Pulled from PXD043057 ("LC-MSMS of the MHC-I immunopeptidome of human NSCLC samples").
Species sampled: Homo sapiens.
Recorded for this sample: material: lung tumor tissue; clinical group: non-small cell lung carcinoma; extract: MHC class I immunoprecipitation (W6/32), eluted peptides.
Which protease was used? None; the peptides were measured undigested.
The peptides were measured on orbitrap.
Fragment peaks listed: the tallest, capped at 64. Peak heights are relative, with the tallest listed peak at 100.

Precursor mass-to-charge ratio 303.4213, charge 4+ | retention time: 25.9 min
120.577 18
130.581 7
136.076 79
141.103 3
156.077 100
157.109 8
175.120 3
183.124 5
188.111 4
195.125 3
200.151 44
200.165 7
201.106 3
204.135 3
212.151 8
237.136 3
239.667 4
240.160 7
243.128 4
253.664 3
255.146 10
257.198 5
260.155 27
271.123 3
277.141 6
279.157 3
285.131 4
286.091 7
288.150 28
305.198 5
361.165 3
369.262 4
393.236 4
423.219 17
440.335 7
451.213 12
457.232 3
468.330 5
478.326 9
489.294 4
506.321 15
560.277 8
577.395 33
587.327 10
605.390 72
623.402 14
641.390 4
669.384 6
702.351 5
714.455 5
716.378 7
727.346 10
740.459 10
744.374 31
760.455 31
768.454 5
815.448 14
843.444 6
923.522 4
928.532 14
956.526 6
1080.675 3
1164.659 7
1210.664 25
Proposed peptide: RMYHRVLVH
How sure: high
Formula: C54H87N19O11S
Matched intensity: 57%
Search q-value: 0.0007
Source protein: Probable ATP-dependent RNA helicase DDX60-like (DDX60L, Q5H9U9)
Residues: 273-281
Taxon: Homo sapiens
Peak identities:
mz,ion
156.077,y1+
136.076,imm. Y
744.374,b5+
760.455,y6+
288.150,b2+
260.155,a2+
1210.664,prec+
423.219,a3+
506.321,HRVL internal
928.532,a7+
815.448,a6+
623.402,y5+
451.213,b3+
727.346,b5-NH3+
255.146,y2+
716.378,a5+
843.444,b6+
956.526,b7+
468.330,RVLV internal
393.236,HRV internal
923.522,y7+
369.262,RVL internal
271.123,b2-NH3+
237.136,y2-H2O+
457.232,YHR internal